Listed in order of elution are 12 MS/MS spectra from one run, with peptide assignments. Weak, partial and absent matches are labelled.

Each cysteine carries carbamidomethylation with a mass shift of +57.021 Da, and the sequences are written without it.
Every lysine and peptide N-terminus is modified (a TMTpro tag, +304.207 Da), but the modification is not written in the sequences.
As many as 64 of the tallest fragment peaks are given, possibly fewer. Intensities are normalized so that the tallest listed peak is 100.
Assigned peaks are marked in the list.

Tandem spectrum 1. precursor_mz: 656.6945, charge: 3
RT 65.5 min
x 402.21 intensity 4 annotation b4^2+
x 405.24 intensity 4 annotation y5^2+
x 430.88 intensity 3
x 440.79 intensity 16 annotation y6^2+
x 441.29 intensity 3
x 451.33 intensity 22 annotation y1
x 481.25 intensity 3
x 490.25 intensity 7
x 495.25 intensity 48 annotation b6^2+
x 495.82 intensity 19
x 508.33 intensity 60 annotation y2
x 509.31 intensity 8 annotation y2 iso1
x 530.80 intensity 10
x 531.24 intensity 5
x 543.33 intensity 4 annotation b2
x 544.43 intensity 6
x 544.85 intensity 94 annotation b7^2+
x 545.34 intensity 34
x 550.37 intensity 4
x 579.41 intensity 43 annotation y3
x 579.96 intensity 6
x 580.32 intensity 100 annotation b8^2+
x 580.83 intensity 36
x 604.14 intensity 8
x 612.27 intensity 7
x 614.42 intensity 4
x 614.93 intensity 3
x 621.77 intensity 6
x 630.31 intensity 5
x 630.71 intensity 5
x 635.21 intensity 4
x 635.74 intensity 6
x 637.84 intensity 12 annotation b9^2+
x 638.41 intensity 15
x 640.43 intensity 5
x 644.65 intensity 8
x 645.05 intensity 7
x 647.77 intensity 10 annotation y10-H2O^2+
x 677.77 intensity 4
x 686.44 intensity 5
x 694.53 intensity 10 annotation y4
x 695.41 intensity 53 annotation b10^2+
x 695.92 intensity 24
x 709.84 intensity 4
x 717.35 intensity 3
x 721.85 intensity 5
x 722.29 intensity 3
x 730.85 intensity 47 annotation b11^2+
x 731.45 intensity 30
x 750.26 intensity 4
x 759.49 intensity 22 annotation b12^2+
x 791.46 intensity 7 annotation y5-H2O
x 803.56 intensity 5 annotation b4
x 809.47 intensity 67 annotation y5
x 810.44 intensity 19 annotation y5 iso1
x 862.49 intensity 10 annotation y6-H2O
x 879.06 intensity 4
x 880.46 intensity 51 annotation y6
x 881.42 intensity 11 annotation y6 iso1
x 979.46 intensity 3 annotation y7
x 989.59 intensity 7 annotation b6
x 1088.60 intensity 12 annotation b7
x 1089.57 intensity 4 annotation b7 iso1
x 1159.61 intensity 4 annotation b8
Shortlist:
- HTIFGEVAN[+0.9840]DAGK, 99%
Precursor mass error: +0.4 ppm | Bonds covered: 9 of 12 | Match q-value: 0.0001 | Protein: Peptidyl-prolyl cis-trans isomerase (KY5_4089, A0A291QC88) | Location: 131-143

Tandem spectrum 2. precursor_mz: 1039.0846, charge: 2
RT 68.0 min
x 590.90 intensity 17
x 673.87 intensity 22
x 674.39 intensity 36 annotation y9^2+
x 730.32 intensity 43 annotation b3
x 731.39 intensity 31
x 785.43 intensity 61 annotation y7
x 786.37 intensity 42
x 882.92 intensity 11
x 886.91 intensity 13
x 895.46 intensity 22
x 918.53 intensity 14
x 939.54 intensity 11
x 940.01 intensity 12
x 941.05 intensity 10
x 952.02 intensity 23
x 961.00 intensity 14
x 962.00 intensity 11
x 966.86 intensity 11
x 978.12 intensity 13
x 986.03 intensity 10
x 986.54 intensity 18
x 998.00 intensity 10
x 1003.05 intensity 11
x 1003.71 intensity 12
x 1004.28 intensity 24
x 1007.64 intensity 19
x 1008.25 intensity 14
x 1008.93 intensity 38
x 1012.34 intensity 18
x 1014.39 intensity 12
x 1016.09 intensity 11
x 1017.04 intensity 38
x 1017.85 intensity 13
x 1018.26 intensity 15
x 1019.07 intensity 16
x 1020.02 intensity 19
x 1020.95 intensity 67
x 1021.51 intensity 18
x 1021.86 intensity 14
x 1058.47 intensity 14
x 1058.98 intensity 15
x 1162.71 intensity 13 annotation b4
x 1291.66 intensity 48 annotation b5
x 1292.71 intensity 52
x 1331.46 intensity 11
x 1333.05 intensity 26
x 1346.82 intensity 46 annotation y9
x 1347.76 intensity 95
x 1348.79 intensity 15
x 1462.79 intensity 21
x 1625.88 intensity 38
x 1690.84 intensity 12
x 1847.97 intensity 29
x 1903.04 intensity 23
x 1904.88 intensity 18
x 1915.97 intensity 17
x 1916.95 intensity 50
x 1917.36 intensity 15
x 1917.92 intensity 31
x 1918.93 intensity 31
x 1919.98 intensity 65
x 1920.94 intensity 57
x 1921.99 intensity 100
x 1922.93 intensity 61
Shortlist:
- FYDKEPTAEVLR selected as M+1, 70%

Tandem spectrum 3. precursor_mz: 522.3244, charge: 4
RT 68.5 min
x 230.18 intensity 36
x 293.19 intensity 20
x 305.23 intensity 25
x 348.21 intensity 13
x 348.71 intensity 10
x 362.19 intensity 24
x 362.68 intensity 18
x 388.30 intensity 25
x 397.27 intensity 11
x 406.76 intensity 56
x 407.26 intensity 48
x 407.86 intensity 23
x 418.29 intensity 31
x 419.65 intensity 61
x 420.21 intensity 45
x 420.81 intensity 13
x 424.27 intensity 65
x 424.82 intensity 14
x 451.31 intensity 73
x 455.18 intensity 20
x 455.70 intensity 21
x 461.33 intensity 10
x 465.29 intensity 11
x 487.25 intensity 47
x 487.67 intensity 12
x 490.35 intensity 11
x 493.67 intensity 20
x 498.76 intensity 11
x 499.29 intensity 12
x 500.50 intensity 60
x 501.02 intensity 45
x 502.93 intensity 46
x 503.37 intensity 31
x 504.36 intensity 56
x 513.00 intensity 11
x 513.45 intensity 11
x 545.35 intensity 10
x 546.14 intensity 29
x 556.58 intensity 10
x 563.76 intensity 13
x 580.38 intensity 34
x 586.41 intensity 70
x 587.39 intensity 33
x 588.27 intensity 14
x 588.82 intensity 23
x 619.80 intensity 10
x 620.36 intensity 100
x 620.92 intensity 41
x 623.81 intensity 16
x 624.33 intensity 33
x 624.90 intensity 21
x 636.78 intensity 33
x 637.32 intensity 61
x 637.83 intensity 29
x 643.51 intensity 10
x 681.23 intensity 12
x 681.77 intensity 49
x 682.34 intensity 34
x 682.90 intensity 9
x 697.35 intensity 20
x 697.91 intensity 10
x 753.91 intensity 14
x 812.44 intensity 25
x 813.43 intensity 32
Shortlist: no peptide assigned

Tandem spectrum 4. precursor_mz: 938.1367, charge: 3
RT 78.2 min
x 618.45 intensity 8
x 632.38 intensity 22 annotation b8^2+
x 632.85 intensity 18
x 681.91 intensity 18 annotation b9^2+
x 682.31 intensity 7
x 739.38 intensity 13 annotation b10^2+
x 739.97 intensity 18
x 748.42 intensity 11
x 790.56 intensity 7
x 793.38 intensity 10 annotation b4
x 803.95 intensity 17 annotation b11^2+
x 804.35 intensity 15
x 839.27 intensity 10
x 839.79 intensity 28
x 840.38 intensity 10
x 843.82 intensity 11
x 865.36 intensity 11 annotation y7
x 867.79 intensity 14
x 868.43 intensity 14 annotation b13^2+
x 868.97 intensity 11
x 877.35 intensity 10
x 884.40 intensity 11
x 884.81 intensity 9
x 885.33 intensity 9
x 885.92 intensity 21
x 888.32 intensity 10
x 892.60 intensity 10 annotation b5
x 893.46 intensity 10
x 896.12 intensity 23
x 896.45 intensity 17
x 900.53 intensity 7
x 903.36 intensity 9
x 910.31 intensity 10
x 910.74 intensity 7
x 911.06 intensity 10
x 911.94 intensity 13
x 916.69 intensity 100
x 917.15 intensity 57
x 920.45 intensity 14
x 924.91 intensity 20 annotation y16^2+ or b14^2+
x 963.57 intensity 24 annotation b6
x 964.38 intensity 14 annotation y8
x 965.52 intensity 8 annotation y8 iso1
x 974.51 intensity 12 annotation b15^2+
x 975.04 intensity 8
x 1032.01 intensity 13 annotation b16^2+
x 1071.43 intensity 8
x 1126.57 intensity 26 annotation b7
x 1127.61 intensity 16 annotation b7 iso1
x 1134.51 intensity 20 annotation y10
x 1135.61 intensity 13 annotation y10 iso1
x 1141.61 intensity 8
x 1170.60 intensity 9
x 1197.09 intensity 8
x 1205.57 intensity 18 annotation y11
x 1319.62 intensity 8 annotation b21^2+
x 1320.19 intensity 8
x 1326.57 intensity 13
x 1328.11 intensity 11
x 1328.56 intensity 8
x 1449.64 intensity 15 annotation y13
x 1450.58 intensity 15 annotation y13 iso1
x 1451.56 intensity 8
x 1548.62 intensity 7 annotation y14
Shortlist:
- QFNVVAYHVDEAGLVDM[+15.9949]AEVER selected as M+1, 99%
Bonds covered: 14 of 21 | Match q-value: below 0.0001 | Protein: Serine hydroxymethyltransferase (glyA, A0A291QG22) | Location: 139-160

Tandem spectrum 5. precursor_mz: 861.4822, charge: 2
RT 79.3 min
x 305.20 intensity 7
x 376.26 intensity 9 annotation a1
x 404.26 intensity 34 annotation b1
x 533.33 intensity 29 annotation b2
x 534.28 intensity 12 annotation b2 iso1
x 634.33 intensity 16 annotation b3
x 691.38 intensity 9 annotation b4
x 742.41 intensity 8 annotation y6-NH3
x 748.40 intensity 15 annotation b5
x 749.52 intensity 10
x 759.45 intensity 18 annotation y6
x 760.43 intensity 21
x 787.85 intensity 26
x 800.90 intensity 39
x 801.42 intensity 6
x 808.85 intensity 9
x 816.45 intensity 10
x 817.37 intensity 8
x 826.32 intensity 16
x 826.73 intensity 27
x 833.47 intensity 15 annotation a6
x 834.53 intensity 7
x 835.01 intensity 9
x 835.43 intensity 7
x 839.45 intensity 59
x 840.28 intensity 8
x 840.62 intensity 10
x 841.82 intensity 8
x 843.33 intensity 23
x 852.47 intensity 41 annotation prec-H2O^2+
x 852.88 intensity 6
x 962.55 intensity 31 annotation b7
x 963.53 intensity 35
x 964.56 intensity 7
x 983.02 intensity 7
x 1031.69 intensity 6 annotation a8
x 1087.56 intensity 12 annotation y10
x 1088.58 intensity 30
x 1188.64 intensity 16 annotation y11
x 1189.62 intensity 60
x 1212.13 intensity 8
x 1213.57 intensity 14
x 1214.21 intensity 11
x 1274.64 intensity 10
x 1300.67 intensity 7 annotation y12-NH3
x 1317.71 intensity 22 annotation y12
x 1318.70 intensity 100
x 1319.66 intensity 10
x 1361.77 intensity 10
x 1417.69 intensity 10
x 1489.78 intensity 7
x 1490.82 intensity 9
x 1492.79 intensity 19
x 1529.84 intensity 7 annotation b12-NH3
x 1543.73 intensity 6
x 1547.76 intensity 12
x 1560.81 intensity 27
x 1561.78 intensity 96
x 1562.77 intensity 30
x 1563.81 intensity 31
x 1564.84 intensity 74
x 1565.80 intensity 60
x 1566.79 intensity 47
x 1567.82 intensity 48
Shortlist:
- VETGGLTPTLSWR selected as M+1, 99%
Bonds covered: 6 of 12 | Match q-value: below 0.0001 | Protein: Putative lipoprotein (KY5_3557, A0A291QAS8) | Location: 316-328

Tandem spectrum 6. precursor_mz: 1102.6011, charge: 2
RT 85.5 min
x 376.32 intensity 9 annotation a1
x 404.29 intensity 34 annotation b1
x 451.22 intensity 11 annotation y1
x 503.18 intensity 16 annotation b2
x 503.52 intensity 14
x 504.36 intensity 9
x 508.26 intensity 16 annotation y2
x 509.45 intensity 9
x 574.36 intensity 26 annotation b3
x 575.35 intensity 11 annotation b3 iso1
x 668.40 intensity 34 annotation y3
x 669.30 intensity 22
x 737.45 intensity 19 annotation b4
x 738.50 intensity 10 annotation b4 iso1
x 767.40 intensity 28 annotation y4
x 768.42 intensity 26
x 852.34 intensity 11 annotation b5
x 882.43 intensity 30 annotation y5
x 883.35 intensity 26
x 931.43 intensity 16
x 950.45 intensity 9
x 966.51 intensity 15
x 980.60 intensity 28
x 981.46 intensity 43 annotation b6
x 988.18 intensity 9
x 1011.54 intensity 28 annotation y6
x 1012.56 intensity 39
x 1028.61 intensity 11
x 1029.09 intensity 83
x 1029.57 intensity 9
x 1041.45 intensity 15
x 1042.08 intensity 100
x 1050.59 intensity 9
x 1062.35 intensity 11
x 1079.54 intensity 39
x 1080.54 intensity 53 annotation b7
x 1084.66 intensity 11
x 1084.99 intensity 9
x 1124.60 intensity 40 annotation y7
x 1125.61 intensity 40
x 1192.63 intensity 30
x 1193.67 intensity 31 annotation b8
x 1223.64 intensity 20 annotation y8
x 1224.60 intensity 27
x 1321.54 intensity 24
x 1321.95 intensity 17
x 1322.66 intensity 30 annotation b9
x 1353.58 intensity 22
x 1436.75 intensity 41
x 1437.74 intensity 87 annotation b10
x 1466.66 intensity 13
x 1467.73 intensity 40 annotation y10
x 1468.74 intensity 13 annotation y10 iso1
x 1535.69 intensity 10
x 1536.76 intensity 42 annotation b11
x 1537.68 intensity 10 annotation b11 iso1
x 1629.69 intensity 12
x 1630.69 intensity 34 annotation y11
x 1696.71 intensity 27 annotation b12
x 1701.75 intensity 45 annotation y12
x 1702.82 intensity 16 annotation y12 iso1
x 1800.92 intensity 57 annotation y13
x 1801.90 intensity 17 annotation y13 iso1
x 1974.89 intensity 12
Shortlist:
- VVAYN[+0.9840]EVLEDVCGK, 50%
- VVAYNEVLEDVCGK selected as M+1, 40%
Protein: Putative lipoprotein (KY5_2470, A0A291Q7F9) | Location: 238-251

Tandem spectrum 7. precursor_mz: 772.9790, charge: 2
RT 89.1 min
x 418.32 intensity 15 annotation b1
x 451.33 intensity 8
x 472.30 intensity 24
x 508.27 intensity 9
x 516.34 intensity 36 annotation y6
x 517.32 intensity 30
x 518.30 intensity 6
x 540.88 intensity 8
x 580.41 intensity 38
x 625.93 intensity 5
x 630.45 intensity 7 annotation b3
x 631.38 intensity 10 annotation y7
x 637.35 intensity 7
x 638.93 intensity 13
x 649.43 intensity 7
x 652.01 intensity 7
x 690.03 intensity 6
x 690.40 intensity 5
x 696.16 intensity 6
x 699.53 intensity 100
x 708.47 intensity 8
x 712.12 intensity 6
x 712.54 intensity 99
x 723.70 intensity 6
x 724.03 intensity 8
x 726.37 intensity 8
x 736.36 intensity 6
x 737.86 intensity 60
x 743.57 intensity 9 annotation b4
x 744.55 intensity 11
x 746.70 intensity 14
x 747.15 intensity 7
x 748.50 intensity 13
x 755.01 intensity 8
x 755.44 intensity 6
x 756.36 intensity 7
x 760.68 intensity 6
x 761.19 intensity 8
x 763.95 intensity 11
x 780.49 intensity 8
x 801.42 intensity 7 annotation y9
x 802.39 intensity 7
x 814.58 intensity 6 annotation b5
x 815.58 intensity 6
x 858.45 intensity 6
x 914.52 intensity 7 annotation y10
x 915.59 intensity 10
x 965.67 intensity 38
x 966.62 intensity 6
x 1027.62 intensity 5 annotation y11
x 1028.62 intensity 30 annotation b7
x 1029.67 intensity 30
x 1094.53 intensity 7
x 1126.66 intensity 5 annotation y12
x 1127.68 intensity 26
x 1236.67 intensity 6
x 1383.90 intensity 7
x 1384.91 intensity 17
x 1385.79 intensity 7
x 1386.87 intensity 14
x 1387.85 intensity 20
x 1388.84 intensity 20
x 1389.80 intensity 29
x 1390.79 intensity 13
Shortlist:
- LVLLAVDGGAGVR selected as M+1, 99%
Bonds covered: 7 of 12 | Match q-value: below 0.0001 | Protein: Regulatory protein (KY5_5833, A0A291QGL9) | Location: 391-403

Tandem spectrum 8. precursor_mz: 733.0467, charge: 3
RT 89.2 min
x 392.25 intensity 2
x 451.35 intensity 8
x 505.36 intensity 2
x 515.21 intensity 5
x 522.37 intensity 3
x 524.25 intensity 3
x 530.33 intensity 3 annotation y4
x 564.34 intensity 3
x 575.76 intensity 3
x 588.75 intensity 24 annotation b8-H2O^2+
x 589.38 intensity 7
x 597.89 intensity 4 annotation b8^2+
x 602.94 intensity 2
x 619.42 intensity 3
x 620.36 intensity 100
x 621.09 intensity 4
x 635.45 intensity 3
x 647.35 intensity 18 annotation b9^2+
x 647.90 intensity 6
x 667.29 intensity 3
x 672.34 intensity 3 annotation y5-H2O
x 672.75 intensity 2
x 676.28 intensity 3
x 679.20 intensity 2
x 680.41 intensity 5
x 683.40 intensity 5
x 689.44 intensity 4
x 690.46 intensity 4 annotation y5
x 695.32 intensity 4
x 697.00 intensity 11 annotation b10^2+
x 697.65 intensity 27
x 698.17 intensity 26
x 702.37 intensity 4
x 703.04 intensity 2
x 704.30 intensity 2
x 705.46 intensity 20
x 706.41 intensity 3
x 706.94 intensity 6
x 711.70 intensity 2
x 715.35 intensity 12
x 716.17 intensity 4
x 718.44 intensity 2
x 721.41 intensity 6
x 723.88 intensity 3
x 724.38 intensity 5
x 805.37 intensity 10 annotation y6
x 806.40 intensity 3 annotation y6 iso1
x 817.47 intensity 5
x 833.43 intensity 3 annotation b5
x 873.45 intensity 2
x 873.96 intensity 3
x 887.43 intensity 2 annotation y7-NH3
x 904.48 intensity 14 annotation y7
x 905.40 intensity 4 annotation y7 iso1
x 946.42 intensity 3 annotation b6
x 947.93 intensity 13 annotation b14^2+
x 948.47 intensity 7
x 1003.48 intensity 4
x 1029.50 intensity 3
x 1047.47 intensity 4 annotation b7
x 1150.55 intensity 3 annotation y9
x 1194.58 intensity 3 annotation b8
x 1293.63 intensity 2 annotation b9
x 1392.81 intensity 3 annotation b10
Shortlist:
- EGLDNLTFVVN[+0.9840]CNLQR, 90%
Precursor mass error: +0.6 ppm | Bonds covered: 9 of 15 | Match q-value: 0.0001

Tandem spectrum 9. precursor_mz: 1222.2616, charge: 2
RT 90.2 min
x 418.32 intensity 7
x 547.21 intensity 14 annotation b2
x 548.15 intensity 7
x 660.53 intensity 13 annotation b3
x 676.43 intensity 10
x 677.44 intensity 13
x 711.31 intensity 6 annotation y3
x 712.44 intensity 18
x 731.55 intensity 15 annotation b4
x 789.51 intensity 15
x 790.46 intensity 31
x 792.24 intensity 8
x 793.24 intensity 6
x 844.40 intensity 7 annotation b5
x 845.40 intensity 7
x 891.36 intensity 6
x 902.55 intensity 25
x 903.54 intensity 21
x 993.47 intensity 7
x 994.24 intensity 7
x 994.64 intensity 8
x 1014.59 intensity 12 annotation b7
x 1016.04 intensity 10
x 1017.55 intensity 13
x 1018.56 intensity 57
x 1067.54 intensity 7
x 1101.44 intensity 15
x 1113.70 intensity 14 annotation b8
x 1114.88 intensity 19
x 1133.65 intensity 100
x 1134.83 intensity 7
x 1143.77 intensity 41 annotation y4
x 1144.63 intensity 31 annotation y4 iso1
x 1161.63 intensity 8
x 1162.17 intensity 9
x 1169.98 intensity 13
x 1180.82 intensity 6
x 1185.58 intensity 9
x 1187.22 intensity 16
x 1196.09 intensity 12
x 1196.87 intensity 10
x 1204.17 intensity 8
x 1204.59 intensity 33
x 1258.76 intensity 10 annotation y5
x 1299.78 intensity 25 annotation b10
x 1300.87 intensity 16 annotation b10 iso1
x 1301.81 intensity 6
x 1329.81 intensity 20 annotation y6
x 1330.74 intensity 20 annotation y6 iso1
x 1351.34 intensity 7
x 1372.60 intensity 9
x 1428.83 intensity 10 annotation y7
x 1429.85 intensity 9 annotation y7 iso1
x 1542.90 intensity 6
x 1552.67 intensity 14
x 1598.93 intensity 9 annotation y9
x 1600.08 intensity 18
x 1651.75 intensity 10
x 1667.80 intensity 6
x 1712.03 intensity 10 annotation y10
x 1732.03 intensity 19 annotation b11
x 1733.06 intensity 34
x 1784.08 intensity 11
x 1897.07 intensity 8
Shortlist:
- ELIALGLVADKPYK selected as M+1, 99%
Bonds covered: 9 of 13 | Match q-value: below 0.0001 | Protein: Threonine synthase (KY5_3672c, A0A291QA70) | Location: 273-286

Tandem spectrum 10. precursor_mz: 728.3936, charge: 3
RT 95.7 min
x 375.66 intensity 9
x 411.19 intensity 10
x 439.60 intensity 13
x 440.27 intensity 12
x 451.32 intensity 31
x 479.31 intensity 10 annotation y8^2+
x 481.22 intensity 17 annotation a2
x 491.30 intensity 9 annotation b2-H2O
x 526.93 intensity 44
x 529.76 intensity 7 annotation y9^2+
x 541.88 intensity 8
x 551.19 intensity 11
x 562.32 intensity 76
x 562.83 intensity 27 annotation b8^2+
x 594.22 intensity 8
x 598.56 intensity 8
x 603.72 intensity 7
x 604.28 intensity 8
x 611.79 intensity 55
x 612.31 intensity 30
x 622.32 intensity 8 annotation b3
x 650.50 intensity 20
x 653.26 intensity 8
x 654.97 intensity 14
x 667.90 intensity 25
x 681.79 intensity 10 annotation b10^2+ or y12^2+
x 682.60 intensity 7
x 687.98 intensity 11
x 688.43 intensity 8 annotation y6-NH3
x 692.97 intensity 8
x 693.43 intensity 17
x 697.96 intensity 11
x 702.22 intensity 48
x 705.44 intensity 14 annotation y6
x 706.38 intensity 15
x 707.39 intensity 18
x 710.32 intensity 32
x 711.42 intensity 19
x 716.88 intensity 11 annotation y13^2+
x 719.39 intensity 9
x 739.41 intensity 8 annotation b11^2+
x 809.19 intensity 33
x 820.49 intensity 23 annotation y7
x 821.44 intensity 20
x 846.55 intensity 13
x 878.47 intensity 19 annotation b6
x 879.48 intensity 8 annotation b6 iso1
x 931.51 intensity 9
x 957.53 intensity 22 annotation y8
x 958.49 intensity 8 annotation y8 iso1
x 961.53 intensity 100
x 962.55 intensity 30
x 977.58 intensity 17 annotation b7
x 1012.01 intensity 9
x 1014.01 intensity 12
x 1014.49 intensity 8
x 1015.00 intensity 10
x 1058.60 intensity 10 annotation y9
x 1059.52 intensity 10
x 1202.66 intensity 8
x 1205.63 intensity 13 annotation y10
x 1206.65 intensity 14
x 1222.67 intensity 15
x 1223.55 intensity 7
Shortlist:
- FGLQAGVFTHDLQAAFR selected as M+1, 85%
Bonds covered: 8 of 16 | Protein: Aldehyde dehydrogenase family protein (KY5_5834, A0A291QGX0) | Location: 407-423

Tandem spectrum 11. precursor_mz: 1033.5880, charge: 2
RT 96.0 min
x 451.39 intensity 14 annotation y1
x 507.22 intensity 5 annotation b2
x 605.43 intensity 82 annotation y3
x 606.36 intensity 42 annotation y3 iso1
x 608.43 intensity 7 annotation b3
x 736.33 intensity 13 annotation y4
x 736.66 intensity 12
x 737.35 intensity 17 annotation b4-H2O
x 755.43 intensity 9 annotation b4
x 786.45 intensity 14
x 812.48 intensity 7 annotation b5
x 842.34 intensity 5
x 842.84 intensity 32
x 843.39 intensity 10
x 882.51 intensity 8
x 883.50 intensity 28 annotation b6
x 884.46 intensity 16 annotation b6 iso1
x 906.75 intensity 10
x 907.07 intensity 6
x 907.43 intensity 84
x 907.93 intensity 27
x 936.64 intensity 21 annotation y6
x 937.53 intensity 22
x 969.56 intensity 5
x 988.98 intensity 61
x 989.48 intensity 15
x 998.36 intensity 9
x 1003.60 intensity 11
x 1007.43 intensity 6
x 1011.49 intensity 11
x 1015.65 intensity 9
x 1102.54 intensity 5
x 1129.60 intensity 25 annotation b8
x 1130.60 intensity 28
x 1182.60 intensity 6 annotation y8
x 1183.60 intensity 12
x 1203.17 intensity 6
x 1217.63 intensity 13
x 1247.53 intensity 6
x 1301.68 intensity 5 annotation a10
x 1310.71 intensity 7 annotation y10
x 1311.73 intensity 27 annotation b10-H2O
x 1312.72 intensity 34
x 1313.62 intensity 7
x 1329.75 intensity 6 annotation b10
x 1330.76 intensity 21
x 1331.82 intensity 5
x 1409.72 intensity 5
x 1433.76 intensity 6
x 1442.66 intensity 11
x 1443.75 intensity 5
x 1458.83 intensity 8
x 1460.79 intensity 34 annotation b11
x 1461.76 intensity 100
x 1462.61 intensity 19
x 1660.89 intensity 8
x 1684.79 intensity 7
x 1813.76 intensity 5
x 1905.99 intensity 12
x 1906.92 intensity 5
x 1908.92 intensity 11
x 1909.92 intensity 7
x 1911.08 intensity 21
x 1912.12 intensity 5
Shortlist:
- TTTFGAFVSLMPGK selected as M+1, 99%
Bonds covered: 9 of 13 | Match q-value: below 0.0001 | Protein: Polyribonucleotide nucleotidyltransferase (pnp, A0A291QHG1) | Location: 661-674

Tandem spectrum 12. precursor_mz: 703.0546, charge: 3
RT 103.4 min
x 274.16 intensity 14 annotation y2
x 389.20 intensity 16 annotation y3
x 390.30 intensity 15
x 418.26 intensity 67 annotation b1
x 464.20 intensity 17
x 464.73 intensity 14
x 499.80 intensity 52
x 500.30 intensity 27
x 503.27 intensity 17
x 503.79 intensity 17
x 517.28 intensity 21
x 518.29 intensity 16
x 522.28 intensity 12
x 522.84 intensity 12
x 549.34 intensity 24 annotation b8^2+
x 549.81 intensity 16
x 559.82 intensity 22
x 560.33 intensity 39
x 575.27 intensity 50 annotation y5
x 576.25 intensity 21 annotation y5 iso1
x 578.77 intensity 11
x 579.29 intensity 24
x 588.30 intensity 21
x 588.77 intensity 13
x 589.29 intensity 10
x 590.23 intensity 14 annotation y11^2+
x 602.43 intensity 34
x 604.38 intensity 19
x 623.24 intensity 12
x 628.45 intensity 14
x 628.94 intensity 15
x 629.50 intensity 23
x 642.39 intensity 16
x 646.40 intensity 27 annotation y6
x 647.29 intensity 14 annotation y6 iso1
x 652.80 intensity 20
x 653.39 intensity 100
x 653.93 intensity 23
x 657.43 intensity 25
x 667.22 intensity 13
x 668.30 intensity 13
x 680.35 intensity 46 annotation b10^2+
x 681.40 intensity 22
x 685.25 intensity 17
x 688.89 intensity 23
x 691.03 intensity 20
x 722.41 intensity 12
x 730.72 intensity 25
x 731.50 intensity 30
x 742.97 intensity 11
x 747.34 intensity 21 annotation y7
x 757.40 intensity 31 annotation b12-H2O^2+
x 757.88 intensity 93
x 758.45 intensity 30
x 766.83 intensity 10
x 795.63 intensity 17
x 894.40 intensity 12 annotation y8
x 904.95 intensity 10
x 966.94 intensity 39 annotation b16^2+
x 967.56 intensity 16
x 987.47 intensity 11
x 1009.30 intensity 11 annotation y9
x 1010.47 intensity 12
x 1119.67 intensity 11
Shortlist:
- IPALDLAVDFTAGEDVR selected as M+1, 99%
Bonds covered: 10 of 16 | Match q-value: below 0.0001 | Protein: Histidine N-alpha-methyltransferase (egtD, A0A291QLZ0) | Location: 262-278

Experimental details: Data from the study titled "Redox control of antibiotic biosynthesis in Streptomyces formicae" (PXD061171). Sample origin: Streptomyces formicae. Conditions of this sample: material: whole-cell biomass; medium: SFM agar; time: 5 days growth. Proteins were digested with trypsin. Acquired on Orbitrap Eclipse with CID. Fragments were measured at unit resolution, so match them within 0.5 m/z.